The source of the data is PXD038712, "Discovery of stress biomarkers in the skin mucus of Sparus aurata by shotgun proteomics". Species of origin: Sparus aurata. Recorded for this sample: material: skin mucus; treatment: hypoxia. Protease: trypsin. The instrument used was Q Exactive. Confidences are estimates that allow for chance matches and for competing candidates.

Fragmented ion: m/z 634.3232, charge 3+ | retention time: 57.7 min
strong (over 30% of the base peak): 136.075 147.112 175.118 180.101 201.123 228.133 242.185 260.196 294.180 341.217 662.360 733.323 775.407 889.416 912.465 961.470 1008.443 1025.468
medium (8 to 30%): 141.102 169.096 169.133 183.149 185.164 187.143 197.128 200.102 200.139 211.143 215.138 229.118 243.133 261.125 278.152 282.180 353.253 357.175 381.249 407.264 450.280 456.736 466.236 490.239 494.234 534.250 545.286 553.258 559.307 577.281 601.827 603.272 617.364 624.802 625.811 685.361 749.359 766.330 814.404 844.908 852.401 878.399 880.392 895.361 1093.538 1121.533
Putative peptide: LVDNAHYVNVNPDFKR (probable)
Modifications: none | Theoretical neutral mass: 1899.9591 Da | Share of listed intensity explained: 11% | Backbone bonds with an ion: 4 of 15 | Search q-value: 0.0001 | Organism: Sparus aurata | Observed mass: 1899.948 Da | Stretches of unproven order: L1-V2, D3-N11, P12-D13, F14-K15
What each peak is: 175.12 -> y1 | 136.08 -> Y immonium | 662.36 -> y5 | 185.16 -> a2 | 450.28 -> y3 | 844.91 -> y14^2